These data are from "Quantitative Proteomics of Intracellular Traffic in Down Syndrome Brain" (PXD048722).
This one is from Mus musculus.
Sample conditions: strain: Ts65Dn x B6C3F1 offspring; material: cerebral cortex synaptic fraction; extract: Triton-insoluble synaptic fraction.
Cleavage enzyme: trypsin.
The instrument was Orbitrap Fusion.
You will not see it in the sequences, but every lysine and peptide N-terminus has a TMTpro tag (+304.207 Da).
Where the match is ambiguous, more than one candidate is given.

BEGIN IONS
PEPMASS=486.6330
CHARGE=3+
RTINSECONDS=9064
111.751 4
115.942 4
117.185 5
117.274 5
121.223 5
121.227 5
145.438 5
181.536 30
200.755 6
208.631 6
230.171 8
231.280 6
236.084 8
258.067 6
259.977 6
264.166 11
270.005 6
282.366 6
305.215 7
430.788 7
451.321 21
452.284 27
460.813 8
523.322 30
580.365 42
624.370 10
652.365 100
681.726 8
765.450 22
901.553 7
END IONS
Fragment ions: 451.321: y(1) +K; 580.365: y(2) +E; 452.284: b(1) +F; 523.322: b(2) +A; 652.365: b(3) +E; 765.450: b(4) +I; 624.370: a(3); 305.215: whole tag
Proposed sequence: FAEIIEK, 0.99
Modifications: only the fixed ones
Molecular formula: C56[13C]14H114N10[15N]4O18
Bonds covered: 6 of 6
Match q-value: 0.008